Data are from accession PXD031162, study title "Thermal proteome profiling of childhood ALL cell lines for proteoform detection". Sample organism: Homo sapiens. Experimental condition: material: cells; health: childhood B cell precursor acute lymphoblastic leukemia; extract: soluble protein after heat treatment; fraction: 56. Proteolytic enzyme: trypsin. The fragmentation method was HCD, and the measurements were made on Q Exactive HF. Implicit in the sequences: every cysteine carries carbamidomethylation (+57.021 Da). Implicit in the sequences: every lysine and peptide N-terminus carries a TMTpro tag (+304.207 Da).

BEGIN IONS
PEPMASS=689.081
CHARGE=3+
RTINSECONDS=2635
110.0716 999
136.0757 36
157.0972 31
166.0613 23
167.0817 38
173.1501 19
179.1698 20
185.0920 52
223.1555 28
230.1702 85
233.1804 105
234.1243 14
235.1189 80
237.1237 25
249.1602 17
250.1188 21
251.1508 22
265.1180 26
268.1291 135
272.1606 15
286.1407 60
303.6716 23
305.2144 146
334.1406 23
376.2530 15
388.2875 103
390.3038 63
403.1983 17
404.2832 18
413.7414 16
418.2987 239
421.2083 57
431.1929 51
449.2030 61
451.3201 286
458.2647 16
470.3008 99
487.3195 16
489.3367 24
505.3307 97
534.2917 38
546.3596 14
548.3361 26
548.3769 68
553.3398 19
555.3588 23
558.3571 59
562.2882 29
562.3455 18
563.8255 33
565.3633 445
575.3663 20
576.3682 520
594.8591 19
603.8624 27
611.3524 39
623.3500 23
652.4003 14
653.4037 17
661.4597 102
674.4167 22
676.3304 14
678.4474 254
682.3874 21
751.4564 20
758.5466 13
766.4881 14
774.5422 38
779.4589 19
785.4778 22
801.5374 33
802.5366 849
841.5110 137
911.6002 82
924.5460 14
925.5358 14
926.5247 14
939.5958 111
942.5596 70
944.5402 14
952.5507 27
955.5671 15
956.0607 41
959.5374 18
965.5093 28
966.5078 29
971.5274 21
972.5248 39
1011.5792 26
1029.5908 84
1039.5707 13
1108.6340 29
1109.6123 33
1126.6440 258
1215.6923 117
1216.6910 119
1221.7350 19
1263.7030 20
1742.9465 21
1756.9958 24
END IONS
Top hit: ISAILHPSTYLNK
Confidence: firm
Also possible: none found
Mods: only the fixed ones
Chemical formula: C83[13C]14H159N19[15N]4O25
Matched intensity: 78%
Organism: Homo sapiens
Measured neutral mass: 2064.221 Da
Order taken from the database: none
Assigned peaks: 110.07: imm H, 136.08: imm Y, 157.10: internal-PS-CO, 167.08: internal-PS-H2O, 185.09: internal-PS, 223.16: internal-LH-CO, 235.12: internal-HP, 237.12: internal-TY-CO, 251.15: internal-LH, 265.12: internal-TY, 268.13: internal-PST-H2O, 272.16: internal-SAI, 286.14: internal-PST, 305.21: intact tag, 390.30: a1, 418.30: b1, 449.20: internal-PSTY, 451.32: y1, 470.30: b6++, 487.32: b2-H2O, 505.33: b2, 548.34: y2-NH3, 548.38: a3, 553.34: b8-H2O++, 558.36: b3-H2O, 562.29: internal-PSTYL, 562.35: b8++, 563.83: y7++, 565.36: y2, 576.37: b3, 603.86: b9-H2O++, 623.35: y8-H2O++, 676.33: internal-PSTYLN, 678.45: y3, 774.54: a5, 802.54: b5, 841.51: y4, 911.60: a6, 924.55: y5-H2O, 925.54: y5-NH3, 939.60: b6, 942.56: y5, 1011.58: y6-H2O, 1029.59: y6, 1108.63: y7-H2O, 1109.61: y7-NH3, 1126.64: y7, 1263.70: y8